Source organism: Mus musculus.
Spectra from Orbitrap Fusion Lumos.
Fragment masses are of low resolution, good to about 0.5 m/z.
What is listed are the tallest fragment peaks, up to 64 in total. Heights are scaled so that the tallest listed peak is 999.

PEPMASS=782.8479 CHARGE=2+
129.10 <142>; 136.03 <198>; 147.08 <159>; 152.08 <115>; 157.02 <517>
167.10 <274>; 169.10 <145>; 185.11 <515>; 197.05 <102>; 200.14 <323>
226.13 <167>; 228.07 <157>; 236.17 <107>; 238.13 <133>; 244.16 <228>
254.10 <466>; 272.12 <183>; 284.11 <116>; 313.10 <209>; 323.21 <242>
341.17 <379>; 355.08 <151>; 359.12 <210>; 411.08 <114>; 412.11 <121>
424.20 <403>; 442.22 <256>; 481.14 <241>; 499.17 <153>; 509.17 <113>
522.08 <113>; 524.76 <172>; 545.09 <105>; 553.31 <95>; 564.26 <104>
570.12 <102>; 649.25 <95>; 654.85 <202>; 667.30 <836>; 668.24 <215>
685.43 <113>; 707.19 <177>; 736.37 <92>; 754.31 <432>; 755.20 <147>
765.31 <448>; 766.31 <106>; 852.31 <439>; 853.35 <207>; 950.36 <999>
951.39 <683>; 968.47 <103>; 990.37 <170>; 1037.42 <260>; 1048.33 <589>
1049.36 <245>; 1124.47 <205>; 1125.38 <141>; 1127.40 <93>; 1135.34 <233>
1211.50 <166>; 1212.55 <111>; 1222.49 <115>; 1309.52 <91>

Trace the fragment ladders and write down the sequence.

A neutral mass of 1563.681 Da follows from the precursor at m/z 782.8479 with charge 2+.

y ladder as read from the C-terminus, with water plus a proton (19.018) as the base:
y1 147.08: +128.06 = K/Q
y2 244.16: +97.08 = P
y 411.08: +166.92 = a gap, not read here
y 668.24: +257.16 = a gap (could be A + W, or E + K/Q, or R + T, in either order)
y 765.31: +97.07 = P
y 852.31: +87.00 = S
y 951.39: +99.08 = V
y 1048.33: +96.94 = P
y 1135.34: +87.01 = S
y 1222.49: +87.15 = S
y 1309.52: +87.03 = S
The whole peptide (MH+) lies 255.17 above the last y ion, matching a gap (could be R + V, in either order)

From these steps alone: (255.17 Da)SSSPVSP(257.16 Da)(166.92 Da)P(K/Q).

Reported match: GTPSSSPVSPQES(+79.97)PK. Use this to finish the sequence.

GTP accounts for the 255.17 gap (calc. 255.122).
QE accounts for the 257.16 gap (calc. 257.101).
S(+79.97) accounts for the 166.92 gap (calc. 166.998).
Peptide mass: 1563.682 Da (calculated).

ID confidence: very high, 99%
Annotated peaks: 129.10 y1-18 | 147.08 y1 | 226.13 y2-18 | 228.07 a3 | 238.13 b3-18 | 244.16 y2 | 313.10 y3-98 | 411.08 y3 | 412.11 b5-18 | 442.22 y4-98 | 499.17 b6-18 | 524.76 y9^2+ | 667.30 y6-98 | 668.24 y5 | 754.31 y7-98 or y14^2+ | 765.31 y6 | 766.31 y6 iso1 | 852.31 y7 | 950.36 y9-98 | 951.39 y8 | 1037.42 y10-98 | 1048.33 y9 | 1049.36 y9 iso1 | 1124.47 y11-98 | 1125.38 y11-98 iso1 | 1135.34 y10 | 1211.50 y12-98 | 1212.55 y12-98 iso1 | 1222.49 y11 | 1309.52 y12